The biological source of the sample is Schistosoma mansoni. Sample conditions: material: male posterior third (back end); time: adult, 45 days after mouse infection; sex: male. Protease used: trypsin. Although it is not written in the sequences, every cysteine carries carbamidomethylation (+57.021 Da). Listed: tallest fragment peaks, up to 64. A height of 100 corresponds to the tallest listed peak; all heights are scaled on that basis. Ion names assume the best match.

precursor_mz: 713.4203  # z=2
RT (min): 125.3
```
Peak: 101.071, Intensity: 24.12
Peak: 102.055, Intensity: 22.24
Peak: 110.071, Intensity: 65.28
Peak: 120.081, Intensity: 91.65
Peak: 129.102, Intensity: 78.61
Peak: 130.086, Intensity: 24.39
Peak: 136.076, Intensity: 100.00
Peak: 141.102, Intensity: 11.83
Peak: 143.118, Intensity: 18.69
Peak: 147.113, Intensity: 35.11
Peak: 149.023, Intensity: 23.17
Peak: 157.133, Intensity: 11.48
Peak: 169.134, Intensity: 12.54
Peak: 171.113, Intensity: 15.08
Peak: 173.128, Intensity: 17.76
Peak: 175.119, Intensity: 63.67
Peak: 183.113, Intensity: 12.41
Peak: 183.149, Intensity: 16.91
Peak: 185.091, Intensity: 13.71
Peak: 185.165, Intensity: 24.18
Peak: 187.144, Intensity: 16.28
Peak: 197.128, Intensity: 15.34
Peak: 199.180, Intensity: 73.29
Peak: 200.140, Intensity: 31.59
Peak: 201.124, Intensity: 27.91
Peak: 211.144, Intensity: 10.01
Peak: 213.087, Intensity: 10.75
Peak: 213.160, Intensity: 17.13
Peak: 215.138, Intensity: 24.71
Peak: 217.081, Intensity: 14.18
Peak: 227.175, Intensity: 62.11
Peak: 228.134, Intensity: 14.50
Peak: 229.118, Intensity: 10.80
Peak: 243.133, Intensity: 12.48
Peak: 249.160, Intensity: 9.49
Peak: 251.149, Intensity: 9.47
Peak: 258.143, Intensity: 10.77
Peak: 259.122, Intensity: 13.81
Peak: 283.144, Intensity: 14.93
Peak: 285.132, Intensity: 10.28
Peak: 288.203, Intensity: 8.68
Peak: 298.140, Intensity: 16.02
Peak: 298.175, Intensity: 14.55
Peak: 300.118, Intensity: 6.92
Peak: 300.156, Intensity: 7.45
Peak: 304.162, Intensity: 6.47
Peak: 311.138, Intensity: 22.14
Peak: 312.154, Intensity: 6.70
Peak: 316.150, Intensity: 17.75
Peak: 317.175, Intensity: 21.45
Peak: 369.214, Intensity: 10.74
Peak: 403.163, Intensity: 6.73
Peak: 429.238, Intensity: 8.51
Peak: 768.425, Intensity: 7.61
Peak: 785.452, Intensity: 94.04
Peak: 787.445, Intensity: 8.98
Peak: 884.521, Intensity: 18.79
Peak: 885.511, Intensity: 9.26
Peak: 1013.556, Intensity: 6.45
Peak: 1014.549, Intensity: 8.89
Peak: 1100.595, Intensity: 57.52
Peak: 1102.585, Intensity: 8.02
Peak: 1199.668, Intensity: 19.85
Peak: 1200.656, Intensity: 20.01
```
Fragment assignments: 175.119 y1, 304.162 y2, 785.452 y7, 884.521 y8, 1013.556 y9, 1100.595 y10, 1199.668 y11, 227.175 b2, 768.425 y7-NH3, 199.180 a2, 298.140 internal-VSE-H2O, 298.175 internal-PSL, 316.150 internal-VSE, 369.214 internal-PSLA, 429.238 internal-LVSE, 102.055 imm(E)
Match: ILVSEVPSLAIER [99%]
PTMs: none | Bond coverage: 7 of 12 | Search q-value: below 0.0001 | Source protein: Putative dna-directed RNA polymerase I (G4VD46) | Position in protein: 68-80 | Order taken from the database: P7-I11